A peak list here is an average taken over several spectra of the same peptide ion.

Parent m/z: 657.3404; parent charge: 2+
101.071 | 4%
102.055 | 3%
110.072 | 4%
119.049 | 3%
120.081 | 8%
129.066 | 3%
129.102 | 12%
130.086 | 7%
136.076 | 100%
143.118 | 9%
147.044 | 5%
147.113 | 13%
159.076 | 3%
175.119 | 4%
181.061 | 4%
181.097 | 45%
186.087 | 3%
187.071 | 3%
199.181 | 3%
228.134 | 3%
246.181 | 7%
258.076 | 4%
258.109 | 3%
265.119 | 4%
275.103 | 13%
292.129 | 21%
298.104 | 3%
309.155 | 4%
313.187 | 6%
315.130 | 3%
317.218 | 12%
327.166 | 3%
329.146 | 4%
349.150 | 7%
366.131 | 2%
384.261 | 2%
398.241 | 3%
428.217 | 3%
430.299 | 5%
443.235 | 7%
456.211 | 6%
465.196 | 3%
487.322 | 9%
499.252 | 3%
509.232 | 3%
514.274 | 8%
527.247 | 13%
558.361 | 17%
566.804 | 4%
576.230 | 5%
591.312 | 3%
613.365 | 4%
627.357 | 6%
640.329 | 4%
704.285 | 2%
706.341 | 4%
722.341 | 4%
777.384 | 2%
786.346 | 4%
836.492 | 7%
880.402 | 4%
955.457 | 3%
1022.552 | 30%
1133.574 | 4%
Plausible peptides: {"YQGEY[Oxidation]VAGLAVK": "firm"}
Chemical formula: C60H92N14O19; Monoisotopic mass: 1312.6663 Da; Bonds covered: 9 of 11; Source protein: NAD(P)H dehydrogenase (quinone) (wrbA, P0A8G6); Position in protein: 184-195; Species: Escherichia coli
Peaks accounted for: 101.071: imm Q | 102.055: imm E | 129.066: internal-AG | 129.102: y1-H2O | 130.086: y1-NH3 | 136.076: imm Y | 147.113: y1 | 159.076: internal-GE-CO | 186.087: internal-QG | 187.071: internal-GE | 228.134: internal-VAG | 246.181: y2 | 275.103: b2-NH3 | 292.129: b2 | 313.187: internal-AGLA | 315.130: internal-QGE | 317.218: y3 | 349.150: b3 | 366.131: internal-GEY[Oxidation] | 430.299: y4 | 465.196: internal-GEY[Oxidation]V | 487.322: y5 | 558.361: y6 | 566.804: y11-H2O++ | 836.492: y8 | 1022.552: y10 | 1133.574: y11-NH3

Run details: Sample organism: Escherichia coli. Fragmentation technique: HCD.